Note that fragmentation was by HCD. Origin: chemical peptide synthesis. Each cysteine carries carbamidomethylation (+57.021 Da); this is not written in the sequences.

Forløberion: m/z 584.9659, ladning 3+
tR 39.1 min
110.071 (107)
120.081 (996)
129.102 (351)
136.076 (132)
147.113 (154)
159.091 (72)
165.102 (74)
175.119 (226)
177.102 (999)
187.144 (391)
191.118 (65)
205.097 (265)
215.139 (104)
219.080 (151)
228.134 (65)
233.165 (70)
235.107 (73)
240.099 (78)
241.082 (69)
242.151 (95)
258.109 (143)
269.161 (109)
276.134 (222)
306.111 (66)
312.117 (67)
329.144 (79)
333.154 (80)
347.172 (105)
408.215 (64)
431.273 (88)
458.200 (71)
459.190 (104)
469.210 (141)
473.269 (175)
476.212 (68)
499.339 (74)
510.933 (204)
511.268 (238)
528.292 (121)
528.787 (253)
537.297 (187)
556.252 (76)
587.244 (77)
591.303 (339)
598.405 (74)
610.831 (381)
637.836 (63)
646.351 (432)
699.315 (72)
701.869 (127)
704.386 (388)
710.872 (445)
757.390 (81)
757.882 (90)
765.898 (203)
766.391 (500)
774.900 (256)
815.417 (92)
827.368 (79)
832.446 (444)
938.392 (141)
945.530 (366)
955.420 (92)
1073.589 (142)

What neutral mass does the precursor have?
The neutral mass is 1751.876 Da, from (m/z − 1.00728) × 3.

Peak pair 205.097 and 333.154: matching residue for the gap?
With a residue mass of 128.059, glutamine (Q) matches the gap of 128.057.

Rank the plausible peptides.
GFQEAFQLQLCQKR
Probability correct: 0.99

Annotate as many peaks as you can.
y1 175.119, y3 431.273, y4 591.303, y5 704.386, y6 832.446, y7 945.530, y7(2+) 473.269, y8 1073.589, y8(2+) 537.297, y9(2+) 610.831, y10(2+) 646.351, y11(2+) 710.872, y12(2+) 774.900, b2 205.097, b3 333.154, y6-NH3 815.417, y6-NH3(2+) 408.215, y8-NH3(2+) 528.787, y10-NH3(2+) 637.836, y11-H2O(2+) 701.869, y12-H2O(2+) 765.898, y12-NH3(2+) 766.391, a2 177.102, int. QE-H2O 240.099, int. QL 242.151, int. QE 258.109, int. FQ 276.134, int. QEA 329.144, int. AFQ 347.172, int. FQEA 476.212, imm(F) 120.081

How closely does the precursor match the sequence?
The error is -1.1 ppm relative to the theoretical m/z of 584.9665.

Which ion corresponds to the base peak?
m/z 177.102 = a2; the first 2 residues (GF), charge 1+, minus CO.

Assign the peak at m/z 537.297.
The m/z 537.297 peak is y8(2+), meaning the last 8 residues (QLQLCQKR), charge 2+.